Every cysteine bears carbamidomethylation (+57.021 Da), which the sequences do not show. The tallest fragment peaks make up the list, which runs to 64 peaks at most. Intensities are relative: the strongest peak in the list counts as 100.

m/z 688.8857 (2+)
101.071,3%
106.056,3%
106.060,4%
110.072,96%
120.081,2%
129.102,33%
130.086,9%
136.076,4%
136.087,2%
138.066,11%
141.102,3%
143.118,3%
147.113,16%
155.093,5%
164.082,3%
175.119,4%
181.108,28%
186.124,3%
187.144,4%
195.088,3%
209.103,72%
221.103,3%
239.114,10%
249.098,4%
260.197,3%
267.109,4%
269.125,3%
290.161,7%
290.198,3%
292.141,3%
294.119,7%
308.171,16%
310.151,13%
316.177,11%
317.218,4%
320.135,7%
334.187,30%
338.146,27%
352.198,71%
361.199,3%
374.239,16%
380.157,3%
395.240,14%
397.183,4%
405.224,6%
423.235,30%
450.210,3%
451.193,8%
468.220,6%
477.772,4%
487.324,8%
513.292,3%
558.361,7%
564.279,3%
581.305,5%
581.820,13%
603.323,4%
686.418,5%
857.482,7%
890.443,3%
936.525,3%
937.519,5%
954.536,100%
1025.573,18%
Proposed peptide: LTHAPGNGAAIGGLK 99%
Chemical formula: C60H101N19O18; Theoretical neutral mass: 1375.7572 Da; Mass error: -0.3 ppm; Bond coverage: 11 of 14; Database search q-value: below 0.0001; Species: Aliivibrio salmonicida; Observed mass: 1375.757 Da
Marked peaks:
ion	m/z
y1	147.113
y2	260.197
y3	317.218
y4	374.239
y5	487.324
y6	558.361
y8	686.418
y10	857.482
y11	954.536
y11++	477.772
y12	1025.573
y12++	513.292
y13++	581.820
b3	352.198
b4	423.235
b10	890.443
y1-H2O	129.102
y1-NH3	130.086
b3-H2O	334.187
b4-H2O	405.224
a2	187.144
a4	395.240
int HA-CO	181.108
int HA	209.103
int TH-H2O	221.103
int TH	239.114
int PGN	269.125
int THA-H2O	292.141
int THA	310.151
int PGNGA	397.183
int PGNGAA	468.220
Imm-H	110.072

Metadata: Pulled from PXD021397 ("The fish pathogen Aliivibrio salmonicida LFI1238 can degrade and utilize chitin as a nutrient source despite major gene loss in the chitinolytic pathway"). The sample comes from Aliivibrio salmonicida LFI1238. The sample: strain: LFI1238; medium: minimal medium with 1% beta-chitin as sole carbon source; time: mid-exponential phase. Proteins were proteolysed with trypsin. MS/MS on Q Exactive, fragmentation by HCD.